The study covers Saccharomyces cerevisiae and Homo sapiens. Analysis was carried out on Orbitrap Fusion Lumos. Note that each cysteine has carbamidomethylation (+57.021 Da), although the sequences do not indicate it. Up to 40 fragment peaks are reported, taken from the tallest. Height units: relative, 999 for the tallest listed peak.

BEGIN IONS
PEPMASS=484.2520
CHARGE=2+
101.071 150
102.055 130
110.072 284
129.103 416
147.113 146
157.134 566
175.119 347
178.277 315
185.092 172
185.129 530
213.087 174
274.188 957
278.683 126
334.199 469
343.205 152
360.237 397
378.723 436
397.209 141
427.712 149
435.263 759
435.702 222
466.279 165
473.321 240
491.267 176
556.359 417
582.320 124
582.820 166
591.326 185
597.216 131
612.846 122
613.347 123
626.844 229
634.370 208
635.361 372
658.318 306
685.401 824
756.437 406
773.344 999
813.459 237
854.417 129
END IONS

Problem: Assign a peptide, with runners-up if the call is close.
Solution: LAET(ph)LGRK
Confidence in the match: high

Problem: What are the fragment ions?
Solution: 102.055 (imm E); 129.103 (y1-H2O); 147.113 (y1); 157.134 (a2); 185.129 (b2); 278.683 (y5-H3PO4 2+); 360.237 (y3); 378.723 (y7-H3PO4 2+); 397.209 (b4-H3PO4); 427.712 (y7 2+); 435.263 (p-H3PO4 2+); 473.321 (y4); 556.359 (y5-H3PO4); 685.401 (y6-H3PO4); 756.437 (y7-H3PO4); 854.417 (y7)

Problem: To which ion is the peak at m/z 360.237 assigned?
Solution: At m/z 360.237: y3, corresponding to the last 3 residues (GRK), charge 1+.